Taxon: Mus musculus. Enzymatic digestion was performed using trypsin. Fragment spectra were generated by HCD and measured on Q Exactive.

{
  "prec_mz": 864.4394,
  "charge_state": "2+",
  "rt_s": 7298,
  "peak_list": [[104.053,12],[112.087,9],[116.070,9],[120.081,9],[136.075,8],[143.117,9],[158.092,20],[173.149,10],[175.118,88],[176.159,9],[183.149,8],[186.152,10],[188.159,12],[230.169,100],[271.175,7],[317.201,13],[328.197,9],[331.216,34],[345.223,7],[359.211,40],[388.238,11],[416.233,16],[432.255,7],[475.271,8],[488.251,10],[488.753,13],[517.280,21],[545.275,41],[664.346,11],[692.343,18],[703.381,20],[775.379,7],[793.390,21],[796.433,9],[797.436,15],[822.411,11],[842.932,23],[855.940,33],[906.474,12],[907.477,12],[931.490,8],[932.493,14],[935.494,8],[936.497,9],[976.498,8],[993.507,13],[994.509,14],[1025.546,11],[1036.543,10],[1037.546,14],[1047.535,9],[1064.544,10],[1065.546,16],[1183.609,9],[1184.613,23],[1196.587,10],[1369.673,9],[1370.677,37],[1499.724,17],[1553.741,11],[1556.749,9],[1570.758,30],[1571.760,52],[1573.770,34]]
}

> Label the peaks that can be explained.
  104.053 imm(M)
  112.087 imm(R-17)
  120.081 imm(F)
  158.092 y1-17
  175.118 y1
  230.169 intact tag
  271.175 y2-17
  328.197 y3-17
  331.216 a1
  345.223 y3
  359.211 b1
  388.238 a2
  416.233 b2
  432.255 y4
  517.280 a3
  545.275 b3
  664.346 y6
  692.343 b4
  775.379 b5-18
  793.390 b5
  822.411 y8
  906.474 b6
  907.477 b6 isotope
  935.494 y9
  936.497 y9 isotope
  993.507 b7
  994.509 b7 isotope
  1036.543 y10
  1064.544 b8
  1183.609 y11
  1369.673 y13

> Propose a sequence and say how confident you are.
[TMT6plex]-EGEFTLSAMTSGIR
P(correct): 90%

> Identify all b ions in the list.
b1, b2, b3, b4, b5, b6, b7 and b8.